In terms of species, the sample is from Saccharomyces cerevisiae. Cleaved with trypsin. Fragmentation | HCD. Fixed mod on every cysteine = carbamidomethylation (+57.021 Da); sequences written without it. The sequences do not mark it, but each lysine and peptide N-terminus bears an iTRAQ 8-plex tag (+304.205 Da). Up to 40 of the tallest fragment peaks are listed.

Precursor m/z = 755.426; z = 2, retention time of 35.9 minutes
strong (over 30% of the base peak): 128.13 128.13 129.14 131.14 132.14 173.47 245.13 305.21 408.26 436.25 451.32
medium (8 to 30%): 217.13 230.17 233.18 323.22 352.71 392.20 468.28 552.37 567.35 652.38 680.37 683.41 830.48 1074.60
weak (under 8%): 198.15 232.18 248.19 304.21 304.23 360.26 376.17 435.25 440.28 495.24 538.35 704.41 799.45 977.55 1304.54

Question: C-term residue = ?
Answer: It is lysine (K).

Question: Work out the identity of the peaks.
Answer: 305.21: cleaved tag | 392.20: internal-PFF | 408.26: a1 | 436.25: b1 | 451.32: y1 | 552.37: y2 | 652.38: a3 | 680.37: b3 | 683.41: y3 | 830.48: y4 | 977.55: y5 | 1074.60: y6

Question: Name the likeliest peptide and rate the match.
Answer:
1. MPFFMTK - 99%